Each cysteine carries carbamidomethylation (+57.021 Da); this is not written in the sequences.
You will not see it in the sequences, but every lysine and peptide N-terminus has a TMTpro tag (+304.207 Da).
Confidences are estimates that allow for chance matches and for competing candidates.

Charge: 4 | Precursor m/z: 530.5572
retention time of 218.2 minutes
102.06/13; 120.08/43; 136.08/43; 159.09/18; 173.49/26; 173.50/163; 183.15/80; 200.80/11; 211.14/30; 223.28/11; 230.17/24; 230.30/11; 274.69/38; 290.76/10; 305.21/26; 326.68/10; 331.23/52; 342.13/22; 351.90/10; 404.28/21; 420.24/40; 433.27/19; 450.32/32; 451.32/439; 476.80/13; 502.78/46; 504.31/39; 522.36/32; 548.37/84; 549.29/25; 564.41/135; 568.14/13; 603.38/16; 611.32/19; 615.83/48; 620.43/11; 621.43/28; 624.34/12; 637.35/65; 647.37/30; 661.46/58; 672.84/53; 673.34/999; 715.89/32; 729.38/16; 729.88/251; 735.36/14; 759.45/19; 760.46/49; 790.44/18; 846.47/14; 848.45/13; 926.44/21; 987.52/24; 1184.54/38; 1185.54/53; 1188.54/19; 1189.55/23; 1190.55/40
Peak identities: 102.06 = Imm-E, 159.09 = Imm-W, 183.15 = internal LP-28, 211.14 = internal LP, 305.21 = cleaved tag, 331.23 = y3^2, 342.13 = internal PED, 420.24 = b1, 451.32 = y1, 502.78 = b5^2, 549.29 = b2, 564.41 = y2, 615.83 = b7^2, 661.46 = y3, 673.34 = b8^2, 729.88 = b9^2, 735.36 = b3, 848.45 = b4, 987.52 = b5-17
Sequence: DEWLRPEDLPIK
How sure: 99%
Other contenders: none in contention
PTMs: only the fixed ones
Formula: C85[13C]14H157N19[15N]4O27
Theoretical neutral mass: 2118.1970 Da
Intensity explained: 66%
Bond coverage: 10 of 11
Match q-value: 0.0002
Protein's organism: Mus musculus
Observed mass: 2118.200 Da
Residues the ladder does not order: P6-E7

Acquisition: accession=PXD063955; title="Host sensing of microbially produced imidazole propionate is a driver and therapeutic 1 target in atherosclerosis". The biological source of the sample is Mus musculus. Proteolysis was carried out with trypsin. The measurements used Orbitrap Fusion as the mass spectrometer and HCD for fragmentation.